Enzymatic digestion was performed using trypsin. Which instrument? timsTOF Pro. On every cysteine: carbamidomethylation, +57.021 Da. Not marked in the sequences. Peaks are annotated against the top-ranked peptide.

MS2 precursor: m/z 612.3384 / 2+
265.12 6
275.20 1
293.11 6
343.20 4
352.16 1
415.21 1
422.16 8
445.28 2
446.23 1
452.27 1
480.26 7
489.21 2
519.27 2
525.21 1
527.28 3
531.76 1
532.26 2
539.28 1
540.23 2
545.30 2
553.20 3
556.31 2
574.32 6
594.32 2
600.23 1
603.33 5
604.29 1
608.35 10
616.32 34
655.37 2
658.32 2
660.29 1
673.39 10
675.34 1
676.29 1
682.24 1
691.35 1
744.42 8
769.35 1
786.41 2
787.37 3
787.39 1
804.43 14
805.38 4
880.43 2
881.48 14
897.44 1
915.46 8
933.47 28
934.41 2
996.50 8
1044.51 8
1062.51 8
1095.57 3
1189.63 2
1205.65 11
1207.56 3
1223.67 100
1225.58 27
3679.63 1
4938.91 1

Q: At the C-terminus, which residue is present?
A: Arginine, symbol R.

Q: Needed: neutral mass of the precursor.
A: Neutral mass = 2 × (m/z − 1.00728) = 1222.662 Da.

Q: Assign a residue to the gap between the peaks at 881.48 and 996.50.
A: A difference of 115.02 is observed; it matches aspartate (D), residue mass 115.03.

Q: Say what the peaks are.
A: [(519.27, "y4"), (616.32, "y5 +P"), (744.42, "y6 +K"), (881.48, "y7 +H"), (996.50, "y8 +D"), (1095.57, "y9 +V"), (343.20, "b3 +KVD"), (480.26, "b4 +H"), (608.35, "b5 +K"), (415.21, "y3-NH3"), (539.28, "y9-H2O++"), (452.27, "a4"), (603.33, "precursor-H2O++"), (1223.67, "precursor"), (352.16, "int(VDH)")]

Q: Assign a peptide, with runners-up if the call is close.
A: KVDHKPSAWR, probability 0.99

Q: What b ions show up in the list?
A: b3, b4 and b5.